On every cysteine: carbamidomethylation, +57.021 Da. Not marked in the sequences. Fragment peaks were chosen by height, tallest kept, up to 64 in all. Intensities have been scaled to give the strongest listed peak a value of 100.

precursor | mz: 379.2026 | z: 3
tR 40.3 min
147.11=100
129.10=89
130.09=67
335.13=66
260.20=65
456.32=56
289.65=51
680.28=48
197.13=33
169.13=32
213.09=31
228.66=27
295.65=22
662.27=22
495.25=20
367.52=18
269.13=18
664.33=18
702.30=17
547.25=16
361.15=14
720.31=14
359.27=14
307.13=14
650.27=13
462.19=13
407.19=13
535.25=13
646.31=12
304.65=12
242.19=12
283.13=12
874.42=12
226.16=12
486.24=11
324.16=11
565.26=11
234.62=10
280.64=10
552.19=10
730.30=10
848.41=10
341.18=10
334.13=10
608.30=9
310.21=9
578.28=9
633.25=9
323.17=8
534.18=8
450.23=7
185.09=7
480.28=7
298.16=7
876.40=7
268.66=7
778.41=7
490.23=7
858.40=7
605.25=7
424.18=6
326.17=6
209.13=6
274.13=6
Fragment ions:
- y(1)-H2O, 129.10
- y(1)-NH3, 130.09
- y(1), 147.11
- PV-CO internal, 169.13
- PD-CO internal, 185.09
- PV internal, 197.13
- b(2)-NH3, 209.13
- PD internal, 213.09
- b(2), 226.16
- y(4)++, 228.66
- y(2)-H2O, 242.19
- y(2), 260.20
- y(5)++, 298.16
- PVL internal, 310.21
- b(3)-H2O, 323.17
- b(3)-NH3, 324.16
- PDL internal, 326.17
- b(3), 341.18
- y(3), 359.27
- y(4), 456.32
- b(9)-H2O++, 486.24
- b(9)++, 495.25
- PDLSD[Cation:Al] internal, 552.19
- b(6)-H2O, 662.27
- y(6)-H2O, 664.33
- b(6), 680.28
- a(8), 848.41
- b(8)-H2O, 858.40
- b(8), 876.40
Top candidate: KPDLSDPVLK with an aluminium ion in place of three protons (+23.958 Da) (unlocalised)
Estimated confidence: probable, 90%
Protein match: Cytochrome b6-f complex subunit 4 (petD, P23230)
Protein's organism: Chlamydomonas reinhardtii
Measured neutral mass: 1134.586 Da

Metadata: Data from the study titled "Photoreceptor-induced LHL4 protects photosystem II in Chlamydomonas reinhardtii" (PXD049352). The specimen is from Chlamydomonas reinhardtii. The protease here was trypsin. Instrument | Orbitrap Exploris 480.